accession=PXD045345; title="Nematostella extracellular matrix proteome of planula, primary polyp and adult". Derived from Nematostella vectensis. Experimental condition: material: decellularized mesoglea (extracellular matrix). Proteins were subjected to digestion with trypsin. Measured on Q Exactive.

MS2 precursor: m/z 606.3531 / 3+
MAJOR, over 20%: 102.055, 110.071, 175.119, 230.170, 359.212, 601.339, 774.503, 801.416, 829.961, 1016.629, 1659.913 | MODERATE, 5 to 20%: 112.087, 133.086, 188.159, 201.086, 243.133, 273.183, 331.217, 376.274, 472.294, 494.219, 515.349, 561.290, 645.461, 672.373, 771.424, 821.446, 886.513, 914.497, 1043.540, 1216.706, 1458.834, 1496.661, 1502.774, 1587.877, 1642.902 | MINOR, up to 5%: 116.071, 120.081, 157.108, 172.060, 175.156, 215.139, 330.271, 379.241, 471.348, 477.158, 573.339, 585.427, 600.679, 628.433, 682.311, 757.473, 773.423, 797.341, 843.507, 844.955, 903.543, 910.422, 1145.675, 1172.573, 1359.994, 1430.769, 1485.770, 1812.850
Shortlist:
1. [TMT6plex]-AELEQ[Deamidated]LEEIK[TMT6plex]R (uncertain, 45%)
2. [TMT6plex]-AELELQ[Deamidated]EEIK[TMT6plex]R (outside chance, 25%)
The order of two neighbouring residues is in doubt.
Assigned peaks (best match):
102.055	imm E
112.087	imm R-NH3
157.108	y1-H2O
175.119	y1
230.170	tag ion
379.241	y4-NH3^2
573.339	y7^2
600.679	precursor-NH3^3
628.433	y3-NH3
645.461	y3
672.373	b4
757.473	y4-NH3
773.423	a5
774.503	y4
801.416	b5
886.513	y5-NH3
903.543	y5
914.497	b6
1016.629	y6
1043.540	b7
1145.675	y7
1172.573	b8
1642.902	b10